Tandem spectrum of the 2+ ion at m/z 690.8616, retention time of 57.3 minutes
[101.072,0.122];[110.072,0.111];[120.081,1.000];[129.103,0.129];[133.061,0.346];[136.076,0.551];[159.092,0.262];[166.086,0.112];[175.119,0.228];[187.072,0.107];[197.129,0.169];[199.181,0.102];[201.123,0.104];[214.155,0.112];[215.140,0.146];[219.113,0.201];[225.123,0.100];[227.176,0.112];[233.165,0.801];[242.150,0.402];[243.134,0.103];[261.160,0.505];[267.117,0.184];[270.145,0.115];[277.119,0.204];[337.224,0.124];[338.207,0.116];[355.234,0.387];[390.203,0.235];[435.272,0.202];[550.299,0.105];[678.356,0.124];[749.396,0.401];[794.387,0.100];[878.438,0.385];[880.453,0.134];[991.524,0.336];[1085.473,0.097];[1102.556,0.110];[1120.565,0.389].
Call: LFELEAQDLFR 0.99
Mods: none
Theoretical neutral mass: 1379.7085 Da
Intensity explained: 57%
Cleavages seen: 8 of 10
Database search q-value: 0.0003
Precursor neutral mass: 1379.709 Da
Peak identities: [(120.081, "immonium F"), (233.165, "a_2"), (261.160, "b_2"), (749.396, "y_6"), (1120.565, "y_9"), (878.438, "y_7"), (991.524, "y_8"), (390.203, "b_3"), (175.119, "y_1"), (277.119, "FE internal"), (435.272, "y_3"), (215.140, "EL-CO internal"), (678.356, "y_5"), (101.072, "immonium Q"), (1102.556, "y_9-H2O"), (550.299, "y_4"), (243.134, "EL internal"), (225.123, "EL-H2O internal")]

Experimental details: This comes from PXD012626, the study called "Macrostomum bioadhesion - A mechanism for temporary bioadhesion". Species sampled: Macrostomum lignano. Recorded for this sample: strain: DV1; material: tail tissue; extract: deglycosylated. Protease used: trypsin. Instrument and fragmentation method: Q Exactive, HCD.